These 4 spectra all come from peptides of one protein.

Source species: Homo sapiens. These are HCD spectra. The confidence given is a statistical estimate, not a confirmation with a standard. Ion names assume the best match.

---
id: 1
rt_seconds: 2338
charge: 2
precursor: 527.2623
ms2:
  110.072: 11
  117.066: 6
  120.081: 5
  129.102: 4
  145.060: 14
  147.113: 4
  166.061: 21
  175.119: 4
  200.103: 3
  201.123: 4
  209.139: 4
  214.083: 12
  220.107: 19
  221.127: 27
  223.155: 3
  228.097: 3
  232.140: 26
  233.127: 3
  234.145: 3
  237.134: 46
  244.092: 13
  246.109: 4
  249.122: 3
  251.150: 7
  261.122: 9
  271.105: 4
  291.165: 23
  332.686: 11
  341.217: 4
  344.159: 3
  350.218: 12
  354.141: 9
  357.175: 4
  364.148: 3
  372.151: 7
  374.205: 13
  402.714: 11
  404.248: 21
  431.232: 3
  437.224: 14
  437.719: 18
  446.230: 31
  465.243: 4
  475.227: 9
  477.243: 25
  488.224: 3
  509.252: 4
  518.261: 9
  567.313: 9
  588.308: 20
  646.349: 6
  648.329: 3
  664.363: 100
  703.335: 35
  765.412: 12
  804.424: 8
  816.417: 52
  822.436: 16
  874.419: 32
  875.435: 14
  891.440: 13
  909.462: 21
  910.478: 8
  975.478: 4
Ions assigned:
mz,ion
117.066,a2
129.102,y1-H2O
145.060,b2
147.113,y1
214.083,b3-H2O
228.097,int(SGT-H2O)
233.127,int(PY-CO)
234.145,y2
246.109,int(SGT)
261.122,int(PY)
271.105,b4-H2O
291.165,y3
332.686,y6++
372.151,b5-H2O
374.205,y7-H2O++
402.714,y8-H2O++
404.248,y4
446.230,y9-H2O++
518.261,precursor-H2O++
567.313,y5
646.349,y6-H2O
664.363,y6
765.412,y7
804.424,y8-H2O
822.436,y8
909.462,y9
Potential peptides:
* GSSGTPYLGSK, 99%

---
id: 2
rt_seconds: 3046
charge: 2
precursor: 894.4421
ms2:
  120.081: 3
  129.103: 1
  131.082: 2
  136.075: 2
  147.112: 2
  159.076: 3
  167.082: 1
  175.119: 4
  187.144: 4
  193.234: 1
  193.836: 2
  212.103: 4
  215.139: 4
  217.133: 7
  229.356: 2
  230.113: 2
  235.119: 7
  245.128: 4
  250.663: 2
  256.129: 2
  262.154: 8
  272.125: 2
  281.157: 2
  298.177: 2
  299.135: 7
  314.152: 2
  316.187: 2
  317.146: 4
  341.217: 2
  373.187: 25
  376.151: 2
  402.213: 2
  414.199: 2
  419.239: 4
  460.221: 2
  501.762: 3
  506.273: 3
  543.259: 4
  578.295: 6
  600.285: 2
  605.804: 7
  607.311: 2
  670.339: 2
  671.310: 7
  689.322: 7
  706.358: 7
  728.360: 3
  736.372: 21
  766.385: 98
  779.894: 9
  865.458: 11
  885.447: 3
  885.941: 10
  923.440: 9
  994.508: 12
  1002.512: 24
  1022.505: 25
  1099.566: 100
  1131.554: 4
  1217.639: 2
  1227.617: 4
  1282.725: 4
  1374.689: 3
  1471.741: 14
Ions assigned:
mz,ion
120.081,imm. F
131.082,a2
136.075,imm. Y
159.076,b2
175.119,y1
212.103,b3-H2O
217.133,int(PF-CO)
230.113,b3
235.119,int(PH)
245.128,int(PF)
256.129,int(ASP)
299.135,b4-H2O
317.146,b4
373.187,int(PFQ)
402.213,y3-NH3
414.199,b5
419.239,y3
460.221,int(SPFQ)
501.762,y8++
506.273,y4
543.259,b6-H2O
605.804,y10-NH3++
671.310,b7-H2O
689.322,b7
736.372,y12++
766.385,y6
779.894,y13++
865.458,y7
885.447,precursor-H2O++
885.941,precursor-NH3++
923.440,b9
994.508,a10
1002.512,y8
1022.505,b10
1099.566,y9
1227.617,y10
1374.689,y11
1471.741,y12
Potential peptides:
* ASASPFQPHVPYSPFR, 99%

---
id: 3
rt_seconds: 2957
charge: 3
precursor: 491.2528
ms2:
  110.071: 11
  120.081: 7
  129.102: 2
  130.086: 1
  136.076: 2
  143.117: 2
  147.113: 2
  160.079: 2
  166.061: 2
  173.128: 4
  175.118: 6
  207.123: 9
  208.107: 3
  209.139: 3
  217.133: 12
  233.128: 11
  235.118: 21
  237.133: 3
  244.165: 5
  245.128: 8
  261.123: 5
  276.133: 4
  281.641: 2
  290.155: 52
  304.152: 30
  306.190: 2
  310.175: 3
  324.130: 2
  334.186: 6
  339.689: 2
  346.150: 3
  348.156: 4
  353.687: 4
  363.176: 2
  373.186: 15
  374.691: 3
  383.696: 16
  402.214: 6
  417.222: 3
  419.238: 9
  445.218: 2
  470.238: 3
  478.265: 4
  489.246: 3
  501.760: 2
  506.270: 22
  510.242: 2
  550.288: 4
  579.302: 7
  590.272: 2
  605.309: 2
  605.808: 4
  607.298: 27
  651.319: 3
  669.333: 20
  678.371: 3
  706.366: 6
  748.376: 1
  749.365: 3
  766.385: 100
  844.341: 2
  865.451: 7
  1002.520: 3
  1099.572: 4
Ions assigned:
mz,ion
110.071,imm. H
120.081,imm. F
136.076,imm. Y
175.118,y1
207.123,int(PH-CO)
209.139,int(HV-CO)
217.133,a2
233.128,int(PY-CO)
235.118,int(PH)
237.133,int(HV)
245.128,b2
261.123,int(PY)
276.133,int(FQ)
304.152,b5++
334.186,int(PHV)
348.156,int(PYS)
353.687,b6++
363.176,int(QPH)
373.186,b3
374.691,y6-H2O++
383.696,y6++
402.214,b7++
419.238,y3
470.238,b4
489.246,y4-NH3
501.760,y8++
506.270,y4
510.242,int(FQPH)
550.288,y9++
579.302,a5
590.272,b5-NH3
605.309,y10-H2O++
605.808,y10-NH3++
607.298,b5
651.319,y5-H2O
669.333,y5
678.371,a6
706.366,b6
748.376,y6-H2O
749.365,y6-NH3
766.385,y6
865.451,y7
1002.520,y8
1099.572,y9
Potential peptides:
* PFQPHVPYSPFR, 99%

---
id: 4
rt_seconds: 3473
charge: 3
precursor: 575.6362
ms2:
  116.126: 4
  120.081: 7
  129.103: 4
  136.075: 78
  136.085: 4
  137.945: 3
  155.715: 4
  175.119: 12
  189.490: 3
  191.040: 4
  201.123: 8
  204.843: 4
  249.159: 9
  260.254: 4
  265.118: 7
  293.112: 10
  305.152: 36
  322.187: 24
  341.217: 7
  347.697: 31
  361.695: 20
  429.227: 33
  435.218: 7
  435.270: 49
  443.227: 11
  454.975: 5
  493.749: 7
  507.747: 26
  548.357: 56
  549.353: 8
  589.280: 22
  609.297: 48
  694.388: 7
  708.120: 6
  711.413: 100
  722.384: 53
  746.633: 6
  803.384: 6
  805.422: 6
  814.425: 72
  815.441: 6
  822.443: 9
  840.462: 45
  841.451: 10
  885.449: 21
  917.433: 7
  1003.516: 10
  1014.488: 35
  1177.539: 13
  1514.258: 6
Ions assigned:
mz,ion
120.081,imm. F
136.075,imm. Y
175.119,y1
265.118,int(YE-CO)
293.112,int(YE)
305.152,b5++
322.187,y2
347.697,y5-NH3++
361.695,b6++
435.270,y3
443.227,b7++
493.749,y7-NH3++
507.747,b8++
548.357,y4
589.280,b9++
609.297,b5
694.388,y5-NH3
711.413,y5
722.384,b6
805.422,y12-H2O++
814.425,y12++
822.443,y6-H2O
840.462,y6
885.449,b7
1003.516,y7
1014.488,b8
1177.539,b9
Potential peptides:
* PPREEIYEYIIFR, 99%

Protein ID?
Protein LSM14 homolog B (LSM14B, Q9BX40).

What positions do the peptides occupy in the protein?
GSSGTPYLGSK (3-13), PPREEIYEYIIFR (58-70), ASASPFQPHVPYSPFR (103-118), PFQPHVPYSPFR (107-118).

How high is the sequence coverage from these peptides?
That is 40 of 385 residues, so 10%.